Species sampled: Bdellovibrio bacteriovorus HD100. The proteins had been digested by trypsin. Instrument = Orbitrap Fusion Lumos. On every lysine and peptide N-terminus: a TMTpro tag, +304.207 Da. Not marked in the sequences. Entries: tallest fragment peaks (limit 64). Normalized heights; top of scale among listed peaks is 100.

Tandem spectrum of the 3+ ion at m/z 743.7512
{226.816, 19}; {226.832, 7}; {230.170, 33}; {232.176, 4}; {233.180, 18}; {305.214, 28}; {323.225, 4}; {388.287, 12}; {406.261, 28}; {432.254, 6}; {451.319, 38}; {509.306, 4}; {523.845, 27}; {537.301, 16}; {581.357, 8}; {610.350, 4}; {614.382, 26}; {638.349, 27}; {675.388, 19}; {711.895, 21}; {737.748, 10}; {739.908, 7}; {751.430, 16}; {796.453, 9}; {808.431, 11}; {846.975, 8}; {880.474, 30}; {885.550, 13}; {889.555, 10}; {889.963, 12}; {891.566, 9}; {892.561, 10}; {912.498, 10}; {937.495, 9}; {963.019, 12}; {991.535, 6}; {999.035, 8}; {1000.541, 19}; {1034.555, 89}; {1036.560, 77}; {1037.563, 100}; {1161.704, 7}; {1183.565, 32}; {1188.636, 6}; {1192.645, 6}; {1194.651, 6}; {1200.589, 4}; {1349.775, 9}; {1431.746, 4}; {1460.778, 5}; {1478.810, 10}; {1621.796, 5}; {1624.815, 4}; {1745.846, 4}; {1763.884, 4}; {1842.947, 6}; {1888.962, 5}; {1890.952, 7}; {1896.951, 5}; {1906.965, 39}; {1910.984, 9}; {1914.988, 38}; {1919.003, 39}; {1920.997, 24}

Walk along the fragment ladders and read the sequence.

Precursor neutral mass is 2228.232 Da (m/z 743.7512, charge state 3+).

Starting from water plus a proton (19.018), the y series reads from the C-terminus:
y1 451.319: +432.301 = K(+304.21)
y2 614.382: +163.063 = Y
y4 1161.704: +547.322 = a gap, perhaps D + K(+304.21)
y6 1349.775: +188.071 = a gap, perhaps G + M, or S + T
y7 1478.810: +129.035 = E
Whole peptide (MH+) minus the last y ion: 750.43 = residues not identified by this step

b ions: N-terminus first, starting mass one proton (1.007):
b1 406.261: +405.254 = T with the terminal +304.21
b2 537.301: +131.040 = M
b3 638.349: +101.048 = T
b4 751.430: +113.081 = L/I
b5 880.474: +129.044 = E
b6 937.495: +57.021 = G
b8 1183.565: +246.070 = a gap, perhaps D + M
Delta mass, final b ion to full peptide (MH+ minus water): 1027.66 = residues not identified by this step

b 937.495 plus y 1161.704 differs from the neutral mass plus two protons by 131.05 = M
b 1183.565 plus y 1161.704 differs from the neutral mass plus two protons by 115.02 = D
b 1183.565 plus y 614.382 differs from the neutral mass plus two protons by 432.30 = K(+304.21)

The peptide comes out as TMTLEGMDKYK, calculated mass 2228.237 Da. The ladders do not distinguish L from I.

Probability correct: 99%
What each peak is: y1 (451.319) | y2 (614.382) | y3(2+) (523.845) | y4 (1161.704) | y4(2+) (581.357) | y6 (1349.775) | y6(2+) (675.388) | y7 (1478.810) | y7(2+) (739.908) | y8(2+) (796.453) | y9(2+) (846.975) | y10(2+) (912.498) | b1 (406.261) | b2 (537.301) | b3 (638.349) | b4 (751.430) | b5 (880.474) | b6 (937.495) | b8 (1183.565) | b9(2+) (808.431) | b10(2+) (889.963) | a2 (509.306) | a3 (610.350) | precursor-18(3+) (737.748) | intact tag (305.214)